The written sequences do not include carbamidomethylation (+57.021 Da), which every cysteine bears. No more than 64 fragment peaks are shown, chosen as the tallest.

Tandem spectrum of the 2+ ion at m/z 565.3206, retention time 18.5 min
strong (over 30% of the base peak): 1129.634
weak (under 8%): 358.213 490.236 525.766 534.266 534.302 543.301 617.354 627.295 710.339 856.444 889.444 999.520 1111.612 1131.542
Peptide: LGADRIETVR
Estimated probability: 60%
Alternative assignments: other, 40%
Precursor neutral mass: 1128.627 Da
Ion assignments:
| m/z | ion |
|---|---|
| 617.354 | y5 |
| 856.444 | b8 |
| 358.213 | y3-NH3 |
| 999.520 | y9-NH3 |
| 1129.634 | precursor |

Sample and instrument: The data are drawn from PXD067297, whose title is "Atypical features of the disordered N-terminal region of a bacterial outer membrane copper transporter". The analysed material came from Caulobacter vibrioides NA1000. Sample details: strain: NA1000; medium: PYE. Enzymatic digestion was performed using trypsin. For these measurements the instrument was timsTOF Pro.